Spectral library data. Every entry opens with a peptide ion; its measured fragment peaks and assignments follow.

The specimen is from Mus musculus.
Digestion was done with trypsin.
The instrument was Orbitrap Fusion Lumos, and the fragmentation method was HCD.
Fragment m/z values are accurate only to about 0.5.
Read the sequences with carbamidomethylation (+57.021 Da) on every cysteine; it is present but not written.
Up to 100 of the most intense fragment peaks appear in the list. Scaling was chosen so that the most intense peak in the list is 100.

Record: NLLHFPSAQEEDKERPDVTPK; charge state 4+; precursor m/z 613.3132
106.07; 10 / 110.07; 12 imm. H
120.13; 80 imm. F / 129.13; 24
145.10; 24 / 147.12; 19 y1
163.11; 32 / 200.15; 40 a2
201.11; 11 / 205.08; 20
226.16; 10 / 228.14; 23 b2
244.15; 36 y2 / 246.14; 13
251.14; 19 / 285.11; 13
292.10; 26 / 310.15; 26
341.25; 10 b3 / 345.18; 18 y3
355.25; 12 / 383.22; 10
398.27; 17 / 444.33; 13 y4
458.39; 13 / 513.16; 11
518.68; 31 / 521.24; 10
524.58; 10 / 528.60; 32
535.38; 11 / 552.24; 13
556.58; 24 / 559.20; 20 y5
560.48; 12 / 563.98; 12
569.33; 13 b10^2 / 576.12; 12
577.09; 12 / 580.96; 10
583.03; 13 / 584.03; 13
585.09; 16 / 587.51; 38
592.80; 14 y10^2 / 595.21; 30
596.08; 12 / 601.18; 13
603.55; 13 / 604.21; 18
604.91; 43 / 606.67; 14
607.43; 15 / 609.41; 83
625.25; 20 b5 / 626.27; 12
648.05; 10 / 652.31; 11
655.98; 12 / 657.36; 30 y11^2
658.55; 41 y17^3 / 669.30; 13
670.19; 12 / 676.25; 11
688.24; 12 / 698.26; 14
704.28; 58 / 713.26; 10
714.26; 12 / 718.68; 12
721.76; 22 / 722.45; 34
736.04; 13 / 736.86; 14
741.79; 40 y19^3 / 742.62; 13
745.35; 11 / 759.48; 10
768.85; 26 / 769.53; 30
774.46; 13 / 777.53; 22
779.53; 10 / 783.48; 37
786.00; 31 y13^2 / 787.32; 40
788.44; 18 / 799.46; 13
813.40; 14 / 821.67; 15 y14^2
833.55; 12 / 862.09; 12
865.15; 14 y15^2 / 880.47; 12 b8
898.41; 11 / 904.80; 13
913.67; 57 y16^2 / 914.47; 15
916.43; 100 / 917.41; 46
Conf.: 99%